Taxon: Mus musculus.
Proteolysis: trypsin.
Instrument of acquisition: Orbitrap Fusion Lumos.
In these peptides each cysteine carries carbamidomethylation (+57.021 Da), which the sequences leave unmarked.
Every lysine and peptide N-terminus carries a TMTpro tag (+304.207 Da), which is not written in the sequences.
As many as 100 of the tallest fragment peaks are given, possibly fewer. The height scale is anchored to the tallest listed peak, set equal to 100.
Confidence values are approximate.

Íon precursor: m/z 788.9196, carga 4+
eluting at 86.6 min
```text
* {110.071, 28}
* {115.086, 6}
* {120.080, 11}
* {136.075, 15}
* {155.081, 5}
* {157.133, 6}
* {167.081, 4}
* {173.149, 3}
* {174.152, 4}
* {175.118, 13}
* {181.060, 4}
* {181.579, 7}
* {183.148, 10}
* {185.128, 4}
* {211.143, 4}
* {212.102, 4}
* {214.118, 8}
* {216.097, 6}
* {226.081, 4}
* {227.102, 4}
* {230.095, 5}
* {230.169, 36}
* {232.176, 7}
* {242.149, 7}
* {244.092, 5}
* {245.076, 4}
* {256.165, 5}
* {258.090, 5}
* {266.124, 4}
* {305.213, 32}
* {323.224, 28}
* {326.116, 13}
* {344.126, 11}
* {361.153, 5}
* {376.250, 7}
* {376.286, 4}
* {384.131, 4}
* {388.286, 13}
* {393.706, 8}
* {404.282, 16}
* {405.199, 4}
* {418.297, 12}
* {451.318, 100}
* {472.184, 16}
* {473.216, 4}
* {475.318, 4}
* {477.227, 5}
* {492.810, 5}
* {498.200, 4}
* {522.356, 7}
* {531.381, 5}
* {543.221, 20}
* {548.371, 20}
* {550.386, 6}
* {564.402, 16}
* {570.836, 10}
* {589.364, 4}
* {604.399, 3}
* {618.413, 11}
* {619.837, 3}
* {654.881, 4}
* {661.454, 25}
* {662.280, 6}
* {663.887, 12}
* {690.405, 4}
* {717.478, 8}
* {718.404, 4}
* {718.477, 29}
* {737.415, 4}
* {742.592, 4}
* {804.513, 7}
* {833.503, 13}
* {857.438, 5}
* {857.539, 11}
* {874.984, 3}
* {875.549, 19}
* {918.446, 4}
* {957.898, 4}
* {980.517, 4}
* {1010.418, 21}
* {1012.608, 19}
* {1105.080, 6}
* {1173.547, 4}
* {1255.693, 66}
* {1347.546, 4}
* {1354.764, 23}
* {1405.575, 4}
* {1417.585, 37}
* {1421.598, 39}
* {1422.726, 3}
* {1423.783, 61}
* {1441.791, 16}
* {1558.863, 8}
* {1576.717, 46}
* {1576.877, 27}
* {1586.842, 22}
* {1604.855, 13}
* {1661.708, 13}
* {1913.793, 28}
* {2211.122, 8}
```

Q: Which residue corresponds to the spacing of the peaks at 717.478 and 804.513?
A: They sit 87.035 apart, and that matches serine (S) (residue mass 87.032).

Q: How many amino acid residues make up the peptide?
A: Number of residues: 24.

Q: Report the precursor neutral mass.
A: Take the m/z, subtract 1.00728, multiply what remains by 4, and you get 3151.649 Da.

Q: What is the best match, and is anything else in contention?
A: LLSVSAHQDVSYPCSGVSQDGPLK (confidence 99%)

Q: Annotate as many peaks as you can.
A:
* 451.32 = y1 +K
* 564.40 = y2 +L
* 661.45 = y3 +P
* 718.48 = y4 +G
* 833.50 = y5 +D
* 418.30 = b1 +L
* 531.38 = b2 +L
* 618.41 = b3 +S
* 717.48 = b4 +V
* 804.51 = b5 +S
* 875.55 = b6 +A
* 1012.61 = b7 +H
* 570.84 = b8 2+ +Q
* 1255.69 = b9 +D
* 1354.76 = b10 +V
* 1441.79 = b11 +S
* 1604.86 = b12 +Y
* 857.54 = b6-H2O
* 619.84 = b9-NH3 2+
* 1423.78 = b11-H2O
* 1586.84 = b12-H2O
* 155.08 = internal-GP
* 183.15 = internal-PL-CO
* 211.14 = internal-PL
* 216.10 = internal-SQ
* 230.10 = internal-PC-CO
* 244.09 = internal-QD
* 258.09 = internal-PC
* 266.12 = internal-HQ
* 110.07 = Imm-H
* 136.08 = Imm-Y
* 305.21 = intact tag

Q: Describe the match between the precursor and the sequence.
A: The theoretical m/z is 788.9190, which gives an error of +0.8 ppm.

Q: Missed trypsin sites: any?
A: There are none.

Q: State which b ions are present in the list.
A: b1, b2, b3, b4, b5, b6, b7, b8, b9, b10, b11 and b12.

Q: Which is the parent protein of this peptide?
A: Collagen alpha-2(XI) chain (Col11a2, Q64739), residues 1642 to 1665.